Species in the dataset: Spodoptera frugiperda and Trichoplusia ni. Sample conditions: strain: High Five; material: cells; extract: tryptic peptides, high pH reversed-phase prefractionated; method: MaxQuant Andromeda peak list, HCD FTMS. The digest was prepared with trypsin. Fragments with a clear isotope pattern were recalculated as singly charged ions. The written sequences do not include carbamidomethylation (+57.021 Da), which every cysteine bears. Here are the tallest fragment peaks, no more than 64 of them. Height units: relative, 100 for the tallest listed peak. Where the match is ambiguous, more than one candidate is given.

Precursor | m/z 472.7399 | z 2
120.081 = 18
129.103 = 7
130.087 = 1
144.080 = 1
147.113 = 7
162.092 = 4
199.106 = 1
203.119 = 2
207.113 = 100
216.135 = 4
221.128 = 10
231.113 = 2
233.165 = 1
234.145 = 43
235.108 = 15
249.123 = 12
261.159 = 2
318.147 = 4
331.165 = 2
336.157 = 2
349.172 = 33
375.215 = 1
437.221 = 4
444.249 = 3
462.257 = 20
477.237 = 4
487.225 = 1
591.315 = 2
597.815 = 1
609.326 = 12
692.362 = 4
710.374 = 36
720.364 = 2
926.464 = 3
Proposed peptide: SFTFLN(deam)SK (0.99)
Formula: C44H65N9O14 | Theoretical neutral mass: 943.4651 Da | Share of listed intensity explained: 94% | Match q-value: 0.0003 | Protein's organism: Trichoplusia ni | Observed mass: 943.465 Da | Order not fixed by the main ion series: S1-F2
Fragment annotation: a2 = 207.113 | y2 = 234.145 | y6 = 710.374 | y3 = 349.172 | y4 = 462.257 | Imm-F = 120.081 | b2 = 235.108 | y5 = 609.326 | internal-FT = 249.123 | internal-FT-CO = 221.128 | y1-H2O = 129.103 | y1 = 147.113 | b3-H2O = 318.147 | y6-H2O = 692.362 | internal-TFLN(deam) = 477.237 | y2-H2O = 216.135 | y4-H2O = 444.249 | internal-FT-H2O = 231.113 | y3-H2O = 331.165 | b3 = 336.157 | internal-FL = 261.159 | y5-H2O = 591.315 | y1-NH3 = 130.087 | internal-FL-CO = 233.165